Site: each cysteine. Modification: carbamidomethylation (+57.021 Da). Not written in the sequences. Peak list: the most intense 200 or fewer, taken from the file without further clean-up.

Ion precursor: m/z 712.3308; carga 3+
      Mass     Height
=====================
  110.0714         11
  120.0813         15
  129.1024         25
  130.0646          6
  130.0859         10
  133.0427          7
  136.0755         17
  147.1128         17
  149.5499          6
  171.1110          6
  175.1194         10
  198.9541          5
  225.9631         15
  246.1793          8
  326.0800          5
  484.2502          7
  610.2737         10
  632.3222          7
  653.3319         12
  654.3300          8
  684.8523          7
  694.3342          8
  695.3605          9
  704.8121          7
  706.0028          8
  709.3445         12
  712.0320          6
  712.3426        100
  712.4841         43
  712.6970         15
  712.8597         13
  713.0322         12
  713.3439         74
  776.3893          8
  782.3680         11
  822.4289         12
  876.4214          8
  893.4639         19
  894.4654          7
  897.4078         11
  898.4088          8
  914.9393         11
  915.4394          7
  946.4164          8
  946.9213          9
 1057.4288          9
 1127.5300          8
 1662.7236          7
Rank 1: QAHLCVLAANCDEPM(ox)YVK
Certainty: high, 99%
Chemical formula: C90H143N25O29S3 | Precursor error: +2.8 ppm | Matched intensity: 34% | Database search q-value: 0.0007 | Precursor neutral mass: 2133.971 Da | Residues the ladder does not order: Q1-C5, A9-N10, P14-Y16
Assigned peaks: y1 = 147.1128; y2 = 246.1793; y5 = 653.3319; y6 = 782.3680; y7 = 897.4078; y8 = 1057.4288; b5 = 610.2737; b6 = 709.3445; b7 = 822.4289; b8 = 893.4639; y1-H2O = 129.1024; y1-NH3 = 130.0859; y12-H2O++ = 704.8121; b15-CH4SO = 1662.7236; Imm-H = 110.0714; Imm-C(cam) = 133.0427; Imm-Y = 136.0755; y5 isotope = 654.3300; b8 isotope = 894.4654; y7 isotope = 898.4088

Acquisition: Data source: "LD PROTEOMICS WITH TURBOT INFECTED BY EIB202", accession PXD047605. Organism: Scophthalmus maximus. The sample: material: liver lipid droplets; time: 48 hours post-injection; treatment: PBS injection (control). Protease for the digest: trypsin. How were the spectra acquired? On Q Exactive HF, using HCD.